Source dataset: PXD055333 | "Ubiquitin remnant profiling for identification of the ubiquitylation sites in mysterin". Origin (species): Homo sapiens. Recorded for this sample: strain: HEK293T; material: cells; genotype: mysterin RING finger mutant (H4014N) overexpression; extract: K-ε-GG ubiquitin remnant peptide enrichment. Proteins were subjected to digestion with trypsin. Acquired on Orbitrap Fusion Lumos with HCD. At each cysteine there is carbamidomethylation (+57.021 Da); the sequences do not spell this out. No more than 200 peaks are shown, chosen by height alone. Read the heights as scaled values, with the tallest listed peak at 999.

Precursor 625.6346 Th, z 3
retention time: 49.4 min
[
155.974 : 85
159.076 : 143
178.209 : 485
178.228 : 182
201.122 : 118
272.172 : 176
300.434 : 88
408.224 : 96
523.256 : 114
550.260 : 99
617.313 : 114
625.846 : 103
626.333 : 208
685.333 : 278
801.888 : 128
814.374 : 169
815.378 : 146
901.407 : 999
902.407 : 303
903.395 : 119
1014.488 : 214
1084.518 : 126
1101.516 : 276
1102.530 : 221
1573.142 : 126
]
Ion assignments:
y3+: 408.224
y5+: 685.333
y6+: 814.374
y7+: 901.407
y8+: 1014.488
y9+: 1101.516
b2+: 159.076
int(SL): 201.122
y6+ isotope: 815.378
y7+ isotope: 902.407
Peptide call: TGSSAQK[+114.0429]SLSEYNNFK
Probability correct: 0.90
Chemical formula: C79H123N23O30; Precursor error: +0.7 ppm; Source protein: DNA-directed RNA polymerase II subunit RPB1 (POLR2A, P24928); Organism: Homo sapiens; Residues whose order the peaks leave open: T1-G2, S3-K7, Y12-N13, N14-K16